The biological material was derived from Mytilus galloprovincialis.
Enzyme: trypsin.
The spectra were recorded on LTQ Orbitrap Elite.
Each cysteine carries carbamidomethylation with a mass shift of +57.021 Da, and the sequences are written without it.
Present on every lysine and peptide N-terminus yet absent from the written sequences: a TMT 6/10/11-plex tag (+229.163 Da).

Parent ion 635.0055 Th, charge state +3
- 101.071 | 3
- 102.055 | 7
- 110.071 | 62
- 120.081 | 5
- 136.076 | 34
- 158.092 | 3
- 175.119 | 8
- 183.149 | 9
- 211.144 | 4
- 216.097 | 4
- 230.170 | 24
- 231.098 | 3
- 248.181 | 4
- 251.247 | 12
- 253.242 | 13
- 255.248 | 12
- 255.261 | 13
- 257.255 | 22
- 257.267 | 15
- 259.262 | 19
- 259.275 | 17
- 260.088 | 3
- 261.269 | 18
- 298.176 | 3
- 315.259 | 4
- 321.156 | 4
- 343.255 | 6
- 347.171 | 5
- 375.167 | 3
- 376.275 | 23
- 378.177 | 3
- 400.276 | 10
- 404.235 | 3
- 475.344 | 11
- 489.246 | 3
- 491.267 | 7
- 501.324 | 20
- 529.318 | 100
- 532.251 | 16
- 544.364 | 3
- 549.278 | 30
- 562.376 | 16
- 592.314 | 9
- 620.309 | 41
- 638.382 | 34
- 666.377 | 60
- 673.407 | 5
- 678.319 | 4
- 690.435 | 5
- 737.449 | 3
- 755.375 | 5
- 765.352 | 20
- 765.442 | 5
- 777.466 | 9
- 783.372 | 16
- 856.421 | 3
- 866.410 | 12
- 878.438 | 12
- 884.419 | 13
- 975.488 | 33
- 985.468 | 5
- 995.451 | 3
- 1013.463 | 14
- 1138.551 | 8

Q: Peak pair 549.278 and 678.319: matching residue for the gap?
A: Difference 129.041, in line with glutamate (E) (residue mass 129.043).

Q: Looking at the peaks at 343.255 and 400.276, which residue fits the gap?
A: The spacing of 57.021 matches glycine (G), whose residue mass is 57.021.

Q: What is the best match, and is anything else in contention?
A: IGEHVYPLSEPGGYR
How sure: 0.90

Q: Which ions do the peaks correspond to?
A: E immonium 102.06; H immonium 110.07; Y immonium 136.08; y1-NH3 158.09; y1 175.12; internal PL-CO 183.15; internal PL 211.14; cleaved tag 230.17; internal PLS 298.18; a1 315.26; y2-NH3 321.16; b1 343.26; internal PGGY 375.17; y3-NH3 378.18; b2 400.28; a3 501.32; b3 529.32; y5-NH3 532.25; y5 549.28; a4 638.38; b4 666.38; y6 678.32; a5 737.45; y7 765.35; b5 765.44; y8 878.44; y9 975.49; y10 1138.55

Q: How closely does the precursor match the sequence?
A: The error is +5.7 ppm, given a calculated m/z of 635.0019.

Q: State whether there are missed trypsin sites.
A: None were missed.

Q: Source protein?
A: Uncharacterized protein (MGAL_10B008643, A0A8B6CSX2), residues 338 to 352.

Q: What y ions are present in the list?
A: y1, y5, y6, y7, y8, y9 and y10.